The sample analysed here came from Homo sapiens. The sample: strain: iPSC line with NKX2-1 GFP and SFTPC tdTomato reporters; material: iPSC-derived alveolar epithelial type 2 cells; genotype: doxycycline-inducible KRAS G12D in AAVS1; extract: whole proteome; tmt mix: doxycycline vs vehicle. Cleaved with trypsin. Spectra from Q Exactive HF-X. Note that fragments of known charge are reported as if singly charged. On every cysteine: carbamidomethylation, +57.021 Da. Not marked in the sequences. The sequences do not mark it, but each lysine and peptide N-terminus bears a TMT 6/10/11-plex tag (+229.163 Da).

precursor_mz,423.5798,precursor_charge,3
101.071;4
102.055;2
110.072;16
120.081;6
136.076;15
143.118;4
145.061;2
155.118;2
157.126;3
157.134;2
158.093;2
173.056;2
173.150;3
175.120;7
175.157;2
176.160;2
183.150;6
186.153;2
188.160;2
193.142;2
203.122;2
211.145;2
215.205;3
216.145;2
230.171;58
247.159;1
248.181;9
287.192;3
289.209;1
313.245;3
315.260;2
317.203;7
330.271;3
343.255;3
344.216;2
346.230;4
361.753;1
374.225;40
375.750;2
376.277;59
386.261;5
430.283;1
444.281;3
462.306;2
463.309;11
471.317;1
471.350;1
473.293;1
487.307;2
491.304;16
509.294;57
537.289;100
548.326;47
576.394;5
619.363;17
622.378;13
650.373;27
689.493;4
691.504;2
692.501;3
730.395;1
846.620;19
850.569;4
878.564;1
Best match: SGYLAGDK (confidence 0.99)
Modified residues: only the fixed ones
Intensity explained: 73%
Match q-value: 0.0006
Taxon: Homo sapiens
Precursor neutral mass: 1267.718 Da
Stretches of unproven order: none
Fragment assignments: 376.28 is y1, 491.30 is y2, 548.33 is y3, 619.36 is y4, 317.20 is b1, 374.23 is b2, 537.29 is b3, 650.37 is b4, 473.29 is y2-H2O, 289.21 is a1, 346.23 is a2, 509.29 is a3, 622.38 is a4, 145.06 is GD-CO internal, 173.06 is GD internal, 136.08 is immonium Y, 230.17 is whole tag